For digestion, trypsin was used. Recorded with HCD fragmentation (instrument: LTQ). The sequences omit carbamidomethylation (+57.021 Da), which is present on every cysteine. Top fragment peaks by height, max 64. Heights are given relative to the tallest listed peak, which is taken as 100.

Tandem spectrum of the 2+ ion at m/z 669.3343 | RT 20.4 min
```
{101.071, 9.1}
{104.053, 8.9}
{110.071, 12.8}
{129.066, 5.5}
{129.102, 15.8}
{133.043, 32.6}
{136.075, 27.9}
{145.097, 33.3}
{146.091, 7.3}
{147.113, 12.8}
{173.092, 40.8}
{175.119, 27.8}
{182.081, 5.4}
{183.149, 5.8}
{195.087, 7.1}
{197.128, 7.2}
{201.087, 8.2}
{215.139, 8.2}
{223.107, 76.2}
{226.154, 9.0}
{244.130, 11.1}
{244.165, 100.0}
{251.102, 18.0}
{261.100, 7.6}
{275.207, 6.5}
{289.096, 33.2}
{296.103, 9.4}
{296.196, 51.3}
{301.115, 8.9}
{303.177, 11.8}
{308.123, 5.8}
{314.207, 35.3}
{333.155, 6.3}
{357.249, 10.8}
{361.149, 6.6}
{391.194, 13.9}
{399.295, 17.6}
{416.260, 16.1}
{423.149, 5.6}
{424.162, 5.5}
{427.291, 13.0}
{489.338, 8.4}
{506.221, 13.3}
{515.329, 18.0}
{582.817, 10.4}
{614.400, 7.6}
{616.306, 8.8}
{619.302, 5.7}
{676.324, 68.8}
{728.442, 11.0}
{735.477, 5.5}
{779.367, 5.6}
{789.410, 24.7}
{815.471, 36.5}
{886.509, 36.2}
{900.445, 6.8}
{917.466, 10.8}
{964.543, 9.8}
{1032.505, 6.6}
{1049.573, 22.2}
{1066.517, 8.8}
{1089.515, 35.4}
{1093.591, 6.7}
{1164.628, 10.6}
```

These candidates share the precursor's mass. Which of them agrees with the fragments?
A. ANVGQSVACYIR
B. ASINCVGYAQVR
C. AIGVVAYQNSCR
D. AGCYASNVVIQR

Best fit: D

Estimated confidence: high
Matched peaks:
ion	m/z
y1+	175.119
y2+	303.177
y3+	416.260
y4+	515.329
y5+	614.400
y6+	728.442
y7+	815.471
y8+	886.509
y9+	1049.573
b2+	129.066
b3+	289.096
a2+	101.071
a3+	261.100
immonium C(cam)	133.043
immonium Y	136.075
Apparently also in the isolation window: TAAENDFVTLKK (2+), giving y1+ 147.113, b2+ 173.092, b3+ 244.130, y2+ 275.207, y4+ 489.338, y6+ 735.477, y8+ 964.543, y9+ 1093.591, y10+ 1164.628